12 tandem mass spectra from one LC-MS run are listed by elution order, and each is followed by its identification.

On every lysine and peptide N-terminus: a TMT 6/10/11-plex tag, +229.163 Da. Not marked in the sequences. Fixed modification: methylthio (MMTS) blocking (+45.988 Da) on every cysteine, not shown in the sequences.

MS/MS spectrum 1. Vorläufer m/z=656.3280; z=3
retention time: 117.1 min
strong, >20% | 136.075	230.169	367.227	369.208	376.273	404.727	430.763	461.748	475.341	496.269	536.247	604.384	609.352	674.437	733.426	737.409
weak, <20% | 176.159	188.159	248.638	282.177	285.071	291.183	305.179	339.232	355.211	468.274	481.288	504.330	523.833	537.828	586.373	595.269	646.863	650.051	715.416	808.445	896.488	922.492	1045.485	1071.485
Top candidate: HELQANCYEEVK
Probability: 99%
Fragment assignments: 230.169 = intact tag, 376.273 = y1, 496.269 = b2, 367.227 = b1, 475.341 = y2, 604.384 = y3, 609.352 = b3, 136.075 = imm Y, 733.426 = y4, 461.748 = b6^2, 369.208 = b4^2, 737.409 = b4, 536.247 = b7^2, 404.727 = b5^2, 896.488 = y5, 715.416 = y4-18, 922.492 = b6, 808.445 = b5, 339.232 = a1, 1071.485 = b7, 468.274 = a2, 248.638 = b2^2, 586.373 = y3-18, 1045.485 = y6, 305.179 = b3^2

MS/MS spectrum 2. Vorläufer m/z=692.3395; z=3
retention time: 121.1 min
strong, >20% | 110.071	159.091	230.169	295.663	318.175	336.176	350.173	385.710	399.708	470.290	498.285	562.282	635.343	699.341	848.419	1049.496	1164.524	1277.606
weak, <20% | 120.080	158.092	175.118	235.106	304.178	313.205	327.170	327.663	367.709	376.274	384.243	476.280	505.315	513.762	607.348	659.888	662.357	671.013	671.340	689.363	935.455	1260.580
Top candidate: M[Oxidation]ANHVLDNSGEWSLTR
Probability: 99%
Fragment assignments: 110.071 = imm H, 350.173 = b4^2, 498.285 = b3-64, 1277.606 = y11, 230.169 = intact tag, 562.282 = b3, 1164.524 = y10, 1049.496 = y9, 159.091 = imm W, 699.341 = b4, 848.419 = y7, 399.708 = b5^2, 635.343 = b4-64, 175.118 = y1, 662.357 = y5, 384.243 = b2-64, 935.455 = y8, 158.092 = y1-17, 671.013 = prec-64^3, 513.762 = b7^2, 1260.580 = y11-17, 476.280 = y4

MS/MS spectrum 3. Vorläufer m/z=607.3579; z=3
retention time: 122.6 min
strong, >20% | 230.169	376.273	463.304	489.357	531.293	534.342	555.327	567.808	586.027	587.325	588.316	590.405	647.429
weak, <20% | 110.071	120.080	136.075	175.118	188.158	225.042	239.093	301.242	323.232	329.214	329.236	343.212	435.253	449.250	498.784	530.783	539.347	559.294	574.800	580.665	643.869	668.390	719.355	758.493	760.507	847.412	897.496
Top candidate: VRAEM[Oxidation]EVLLASK
Probability: 99%
Fragment assignments: 230.169 = intact tag, 586.027 = prec-64^3, 376.273 = y1, 534.342 = y3, 463.304 = y2, 587.325 = b8^2, 647.429 = y4, 760.507 = y5, 343.212 = b4^2, 668.390 = b4-17, 530.783 = b7^2, 329.236 = b1, 897.496 = b6-64, 643.869 = b9^2, 539.347 = b3-17, 301.242 = a1
Probably mixed in: VSDGMQASGPATLK (3+, m/z 607.33): 489.357 = y2, 531.293 = b3, 588.316 = b4, 590.405 = y3, 719.355 = b5, 758.493 = y5, 847.412 = b6

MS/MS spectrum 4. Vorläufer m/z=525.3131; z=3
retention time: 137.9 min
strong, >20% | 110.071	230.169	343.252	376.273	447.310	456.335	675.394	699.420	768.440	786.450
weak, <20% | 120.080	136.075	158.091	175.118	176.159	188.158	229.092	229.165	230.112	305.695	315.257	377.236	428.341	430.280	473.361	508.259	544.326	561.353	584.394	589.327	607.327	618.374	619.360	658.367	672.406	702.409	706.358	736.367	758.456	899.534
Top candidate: LLQDSLGGNAK
Probability: 99%
Fragment assignments: 230.169 = intact tag, 376.273 = y1, 786.450 = b5, 343.252 = b1, 699.420 = b4, 675.394 = y5, 456.335 = b2, 447.310 = y2, 768.440 = b5-18, 315.257 = a1, 618.374 = y4, 658.367 = y5-17, 584.394 = b3, 561.353 = y3, 544.326 = y3-17, 899.534 = b6, 758.456 = a5, 430.280 = y2-17, 428.341 = a2, 229.092 = int(GGN)

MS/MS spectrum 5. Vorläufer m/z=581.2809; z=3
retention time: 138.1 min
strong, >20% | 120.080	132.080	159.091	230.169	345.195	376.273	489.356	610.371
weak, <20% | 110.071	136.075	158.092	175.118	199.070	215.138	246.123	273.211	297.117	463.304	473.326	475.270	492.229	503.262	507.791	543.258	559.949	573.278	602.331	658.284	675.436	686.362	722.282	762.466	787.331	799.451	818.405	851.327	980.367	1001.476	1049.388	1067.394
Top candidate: DM[Oxidation]DDEESWIK
Probability: 99%
Fragment assignments: 376.273 = y1, 159.091 = imm W, 489.356 = y2, 230.169 = intact tag, 345.195 = b1, 658.284 = b4-64, 851.327 = b5, 1049.388 = b7-18, 543.258 = b3-64, 722.282 = b4, 980.367 = b6, 675.436 = y3, 1067.394 = b7, 559.949 = prec-64^3, 762.466 = y4, 492.229 = b2, 787.331 = b5-64

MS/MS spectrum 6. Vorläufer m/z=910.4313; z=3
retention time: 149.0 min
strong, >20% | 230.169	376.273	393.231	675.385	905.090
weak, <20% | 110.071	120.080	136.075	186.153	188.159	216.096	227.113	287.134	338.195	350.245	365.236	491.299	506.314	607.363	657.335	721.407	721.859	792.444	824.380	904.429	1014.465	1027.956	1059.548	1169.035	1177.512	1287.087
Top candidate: YLTNAYSRDEFTNTCPSDK
Probability: 99%
Fragment assignments: 230.169 = intact tag, 376.273 = y1, 675.385 = y4, 393.231 = b1, 136.075 = imm Y, 365.236 = a1, 721.407 = b4, 1027.956 = b15^2, 1169.035 = y18^2, 1177.512 = b18^2, 792.444 = b5, 506.314 = b2, 657.335 = b9^2, 216.096 = int(TN), 904.429 = prec-18^3, 120.080 = imm F, 338.195 = y4^2, 824.380 = y5, 607.363 = b3, 721.859 = b10^2, 491.299 = y2, 287.134 = int(TNA)

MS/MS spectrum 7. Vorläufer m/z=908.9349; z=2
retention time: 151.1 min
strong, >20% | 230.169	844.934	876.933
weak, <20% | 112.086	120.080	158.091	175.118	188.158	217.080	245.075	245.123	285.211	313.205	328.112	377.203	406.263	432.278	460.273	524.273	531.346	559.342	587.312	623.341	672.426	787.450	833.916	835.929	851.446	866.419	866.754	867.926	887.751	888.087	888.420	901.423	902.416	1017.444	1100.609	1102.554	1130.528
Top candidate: M[Oxidation]FVLDEADEM[Oxidation]LSR
Probability: 90%
Fragment assignments: 876.933 = prec-64^2, 230.169 = intact tag, 787.450 = b5-64, 175.118 = y1, 587.312 = y5-64, 902.416 = y8-64, 851.446 = b5, 559.342 = b3-64, 460.273 = b2-64, 120.080 = imm F, 672.426 = b4-64, 158.091 = y1-17, 245.123 = y2-17, 1017.444 = y9-64, 377.203 = b1, 1130.528 = y10-64, 524.273 = b2, 1102.554 = b8-64, 623.341 = b3, 112.086 = imm R-17

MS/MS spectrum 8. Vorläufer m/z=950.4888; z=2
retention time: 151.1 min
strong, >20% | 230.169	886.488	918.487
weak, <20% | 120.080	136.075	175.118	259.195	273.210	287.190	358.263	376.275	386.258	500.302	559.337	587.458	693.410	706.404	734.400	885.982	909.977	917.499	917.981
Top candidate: GVNSFM[Oxidation]VYM[Oxidation]AYK
Probability: 90%
Fragment assignments: 918.487 = prec-64^2, 230.169 = intact tag, 287.190 = b1, 706.404 = a5, 734.400 = b5, 386.258 = b2, 358.263 = a2, 693.410 = y4-64, 376.275 = y1, 500.302 = b3, 259.195 = a1, 136.075 = imm Y, 120.080 = imm F

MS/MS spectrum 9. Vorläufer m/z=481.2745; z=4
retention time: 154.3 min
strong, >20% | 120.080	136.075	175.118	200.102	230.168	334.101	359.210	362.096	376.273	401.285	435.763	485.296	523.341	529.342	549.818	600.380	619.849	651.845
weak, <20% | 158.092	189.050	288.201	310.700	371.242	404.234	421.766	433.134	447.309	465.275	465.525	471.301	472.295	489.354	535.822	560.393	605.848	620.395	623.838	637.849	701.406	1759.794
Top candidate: ELIREVEM[Oxidation]GPFK
Probability: 99%
Fragment assignments: 376.273 = y1, 523.341 = y2, 651.845 = b9^2, 230.168 = intact tag, 549.818 = b7^2, 485.296 = b6^2, 435.763 = b5^2, 120.080 = imm F, 359.210 = b1, 620.395 = y3, 310.700 = y3^2, 465.525 = prec-64^4 iso1, 472.295 = b2, 465.275 = prec-64^4, 371.242 = b4^2

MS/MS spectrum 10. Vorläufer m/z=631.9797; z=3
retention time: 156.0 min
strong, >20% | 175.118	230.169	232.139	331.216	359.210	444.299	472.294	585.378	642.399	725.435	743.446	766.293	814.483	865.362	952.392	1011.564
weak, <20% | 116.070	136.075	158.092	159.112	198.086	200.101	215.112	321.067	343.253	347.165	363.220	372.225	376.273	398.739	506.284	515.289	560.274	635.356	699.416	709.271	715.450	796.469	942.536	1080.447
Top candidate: EILGTAQSVGCNVDGR
Probability: 99%
Fragment assignments: 766.293 = y7, 359.210 = b1, 472.294 = b2, 232.139 = y2, 230.169 = intact tag, 642.399 = b4, 743.446 = b5, 585.378 = b3, 725.435 = b5-18, 952.392 = y9, 814.483 = b6, 331.216 = a1, 865.362 = y8, 175.118 = y1, 444.299 = a2, 1011.564 = b8-18, 709.271 = y6, 158.092 = y1-17, 715.450 = a5, 347.165 = y3, 942.536 = b7, 560.274 = y5, 321.067 = int(GCN), 215.112 = y2-17, 1080.447 = y10, 796.469 = b6-18, 200.101 = int(AQ)

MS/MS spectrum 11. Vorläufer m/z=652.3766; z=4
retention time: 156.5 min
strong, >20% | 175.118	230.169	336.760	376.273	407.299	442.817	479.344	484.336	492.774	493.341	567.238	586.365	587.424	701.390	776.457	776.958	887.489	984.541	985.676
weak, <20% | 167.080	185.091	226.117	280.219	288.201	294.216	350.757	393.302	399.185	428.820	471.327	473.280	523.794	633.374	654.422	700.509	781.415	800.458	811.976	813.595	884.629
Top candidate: KILATPPQEDAPSVDIANIR
Probability: 99%
Fragment assignments: 493.341 = b5^2, 984.541 = y9, 230.169 = intact tag, 442.817 = b4^2, 484.336 = b5-18^2, 407.299 = b3^2, 701.390 = y6, 776.958 = b10^2 iso1, 586.365 = y5, 492.774 = y9^2, 776.457 = b10^2, 175.118 = y1, 985.676 = b5, 567.238 = int(PPQED), 887.489 = y8, 587.424 = b1, 350.757 = b2^2, 399.185 = int(PSVD), 811.976 = b11^2, 654.422 = b8^2, 800.458 = y7, 473.280 = y4, 288.201 = y2, 185.091 = int(PS), 294.216 = b1^2, 884.629 = b4, 167.080 = int(PS-18), 226.117 = int(PQ), 813.595 = b3, 700.509 = b2

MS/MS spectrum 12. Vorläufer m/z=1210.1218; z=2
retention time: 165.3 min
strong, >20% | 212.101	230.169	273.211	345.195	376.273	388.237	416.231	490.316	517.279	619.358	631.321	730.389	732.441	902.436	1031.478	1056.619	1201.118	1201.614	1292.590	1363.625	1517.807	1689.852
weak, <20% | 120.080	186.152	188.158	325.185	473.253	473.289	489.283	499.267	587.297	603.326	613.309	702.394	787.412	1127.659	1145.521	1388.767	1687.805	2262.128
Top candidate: DATNVGDEGGFAPNILENK
Probability: 99%
Fragment assignments: 230.169 = intact tag, 345.195 = b1, 1056.619 = y7, 631.321 = b4, 902.436 = b7, 212.101 = int(PN), 416.231 = b2, 1201.614 = prec-17^2, 730.389 = b5, 1363.625 = b12, 517.279 = b3, 490.316 = y2, 619.358 = y3, 388.237 = a2, 376.273 = y1, 1517.807 = y12, 1689.852 = y14, 732.441 = y4, 1201.118 = prec-18^2, 1292.590 = b11, 1031.478 = b8, 1127.659 = y8, 702.394 = a5, 489.283 = a3, 603.326 = a4, 120.080 = imm F, 1388.767 = y11, 325.185 = int(PNI), 787.412 = b6, 499.267 = b3-18, 613.309 = b4-18, 1687.805 = b15, 1145.521 = b10, 473.289 = y2-17

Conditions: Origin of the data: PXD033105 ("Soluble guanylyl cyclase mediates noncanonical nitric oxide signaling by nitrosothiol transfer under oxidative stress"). The study's record names Mus musculus and Rattus norvegicus. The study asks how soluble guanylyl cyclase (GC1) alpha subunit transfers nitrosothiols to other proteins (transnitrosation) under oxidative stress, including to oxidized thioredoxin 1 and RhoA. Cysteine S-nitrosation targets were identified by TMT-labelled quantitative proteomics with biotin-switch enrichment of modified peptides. The digest was prepared with trypsin. The data come from Q Exactive HF.